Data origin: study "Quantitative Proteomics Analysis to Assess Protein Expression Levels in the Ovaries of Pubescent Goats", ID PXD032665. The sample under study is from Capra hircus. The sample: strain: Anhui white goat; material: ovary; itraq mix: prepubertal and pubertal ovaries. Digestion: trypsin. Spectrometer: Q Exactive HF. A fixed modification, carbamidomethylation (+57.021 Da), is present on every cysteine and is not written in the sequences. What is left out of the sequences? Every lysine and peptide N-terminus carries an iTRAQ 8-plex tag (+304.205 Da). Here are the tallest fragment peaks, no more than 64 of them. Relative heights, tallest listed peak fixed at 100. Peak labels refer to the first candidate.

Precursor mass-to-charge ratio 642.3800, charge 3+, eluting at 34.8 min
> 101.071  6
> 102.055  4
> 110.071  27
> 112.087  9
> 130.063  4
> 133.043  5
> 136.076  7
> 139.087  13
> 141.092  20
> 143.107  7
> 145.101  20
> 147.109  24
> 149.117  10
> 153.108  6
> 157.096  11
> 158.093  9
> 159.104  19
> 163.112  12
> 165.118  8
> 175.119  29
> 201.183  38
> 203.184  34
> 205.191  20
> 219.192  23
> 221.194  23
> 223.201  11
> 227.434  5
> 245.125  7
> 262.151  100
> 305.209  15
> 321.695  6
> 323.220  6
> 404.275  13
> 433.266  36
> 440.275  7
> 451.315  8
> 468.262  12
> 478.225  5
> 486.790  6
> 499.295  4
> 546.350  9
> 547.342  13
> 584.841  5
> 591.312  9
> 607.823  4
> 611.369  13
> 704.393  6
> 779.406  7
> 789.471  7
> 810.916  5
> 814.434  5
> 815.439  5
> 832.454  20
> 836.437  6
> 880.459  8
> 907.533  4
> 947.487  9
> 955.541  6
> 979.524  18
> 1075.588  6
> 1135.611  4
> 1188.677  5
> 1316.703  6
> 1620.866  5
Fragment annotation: 175.119 y1; 262.151 y2; 478.225 y4; 591.312 y5; 704.393 y6; 832.454 y7; 947.487 y8; 433.266 b1; 546.350 b2; 547.342 b4++; 611.369 b5++; 158.093 y1-NH3; 245.125 y2-NH3; 814.434 y7-H2O; 815.439 y7-NH3; 101.071 imm(Q); 112.087 imm(R-NH3)
ID: QIKDQILTDSR
Confidence: 0.99
Next best: none in contention
Chemical formula: C69[13C]14H145N23[15N]2O26
Precursor mass error: -1.1 ppm
Share of listed intensity explained: 36%
Bond coverage: 9 of 10
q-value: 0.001
Residues the ladder does not order: T8-D9